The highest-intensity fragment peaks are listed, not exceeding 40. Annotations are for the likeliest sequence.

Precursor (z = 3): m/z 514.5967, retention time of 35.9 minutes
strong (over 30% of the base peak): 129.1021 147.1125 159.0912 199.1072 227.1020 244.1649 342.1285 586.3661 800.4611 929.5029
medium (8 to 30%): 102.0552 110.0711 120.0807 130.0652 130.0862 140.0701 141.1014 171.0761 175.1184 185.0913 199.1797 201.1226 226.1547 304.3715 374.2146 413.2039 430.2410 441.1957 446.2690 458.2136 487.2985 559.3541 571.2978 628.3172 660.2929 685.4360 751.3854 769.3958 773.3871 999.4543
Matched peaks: 147.1125 [y1] | 244.1649 [y2] | 430.2410 [y3] | 660.2929 [y5] | 773.3871 [y6] | 571.2978 [b4] | 769.3958 [b6] | 129.1021 [y1-H2O] | 130.0862 [y1-NH3] | 226.1547 [y2-H2O] | 751.3854 [b6-H2O] | 458.2136 [internal-WRD] | 159.0912 [immonium W]
Sequence: IWRDPTLDDWPK
Probability: 99%
Alternatives: none in contention
PTMs: none | Intensity explained: 36% | Bonds covered: 6 of 11 | Observed mass: 1540.768 Da | Residues whose order the peaks leave open: I1-D4, P5-T6

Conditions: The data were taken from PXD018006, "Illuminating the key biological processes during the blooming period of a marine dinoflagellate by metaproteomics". Taxon: Prorocentrum donghaiense. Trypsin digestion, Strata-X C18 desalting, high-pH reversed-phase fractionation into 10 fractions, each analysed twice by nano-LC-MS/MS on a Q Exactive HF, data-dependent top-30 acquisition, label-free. Conditions of this sample: material: cells (field phytoplankton); setting: coastal sea, dinoflagellate bloom area; extract: tryptic peptides, high-pH reversed-phase fraction. Enzyme: trypsin. Acquisition details: instrument Q Exactive HF, fragmentation HCD.